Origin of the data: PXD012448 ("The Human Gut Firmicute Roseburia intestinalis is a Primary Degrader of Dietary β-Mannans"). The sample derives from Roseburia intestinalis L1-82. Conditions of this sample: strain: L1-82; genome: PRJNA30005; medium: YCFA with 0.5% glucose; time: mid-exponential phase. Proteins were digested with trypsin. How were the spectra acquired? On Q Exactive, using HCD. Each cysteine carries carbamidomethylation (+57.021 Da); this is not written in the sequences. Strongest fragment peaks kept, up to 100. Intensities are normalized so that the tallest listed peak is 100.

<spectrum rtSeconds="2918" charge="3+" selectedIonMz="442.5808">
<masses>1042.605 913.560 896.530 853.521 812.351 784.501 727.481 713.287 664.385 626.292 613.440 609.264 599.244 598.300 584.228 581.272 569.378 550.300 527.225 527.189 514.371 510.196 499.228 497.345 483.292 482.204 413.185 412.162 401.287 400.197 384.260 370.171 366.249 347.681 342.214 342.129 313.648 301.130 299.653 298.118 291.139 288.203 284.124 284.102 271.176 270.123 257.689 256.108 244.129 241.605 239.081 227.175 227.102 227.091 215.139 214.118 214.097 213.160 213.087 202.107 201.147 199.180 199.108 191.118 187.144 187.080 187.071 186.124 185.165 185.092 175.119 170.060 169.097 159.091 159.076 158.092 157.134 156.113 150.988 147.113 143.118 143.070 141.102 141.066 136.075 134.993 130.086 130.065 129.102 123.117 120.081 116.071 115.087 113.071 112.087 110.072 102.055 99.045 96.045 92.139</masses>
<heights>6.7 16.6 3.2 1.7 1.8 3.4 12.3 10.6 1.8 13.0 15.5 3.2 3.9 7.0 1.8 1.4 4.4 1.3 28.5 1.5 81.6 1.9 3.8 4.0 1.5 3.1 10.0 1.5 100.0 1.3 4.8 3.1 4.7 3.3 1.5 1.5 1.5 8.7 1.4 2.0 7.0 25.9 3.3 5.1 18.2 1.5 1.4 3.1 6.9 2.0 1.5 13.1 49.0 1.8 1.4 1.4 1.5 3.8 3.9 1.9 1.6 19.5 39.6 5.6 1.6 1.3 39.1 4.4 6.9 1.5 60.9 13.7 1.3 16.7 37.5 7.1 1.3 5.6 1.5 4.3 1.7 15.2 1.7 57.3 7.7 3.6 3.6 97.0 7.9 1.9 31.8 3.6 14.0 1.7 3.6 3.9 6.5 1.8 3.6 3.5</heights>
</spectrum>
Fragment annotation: 175.119 = y1, 288.203 = y2, 401.287 = y3, 201.147 = y3²⁺, 514.371 = y4, 257.689 = y4²⁺, 613.440 = y5, 727.481 = y6, 913.560 = y7, 1042.605 = y8, 187.071 = b2, 284.124 = b3, 599.244 = b5, 713.287 = b6, 812.351 = b7, 158.092 = y1-NH3, 271.176 = y2-NH3, 384.260 = y3-NH3, 497.345 = y4-NH3, 896.530 = y7-NH3, 159.076 = a2, 185.092 = internal DP-CO, 185.165 = internal VI-CO, 186.124 = internal NV-CO, 199.108 = internal PE-CO, 199.180 = internal IL-CO, 213.087 = internal DP, 213.160 = internal VI, 214.118 = internal NV, 227.102 = internal PE, 227.175 = internal IL, 301.130 = internal WN, 342.129 = internal DPE, 400.197 = internal WNV, 527.225 = internal PEWN, 626.292 = internal PEWNV, 102.055 = Imm-E, 112.087 = Imm-R-NH3, 159.091 = Imm-W
Possible identities:
#1 ADPEWNVILLR (high)
Elemental formula: C61H96N16O17; Cleavages seen: 9 of 10; Neutral mass: 1324.721 Da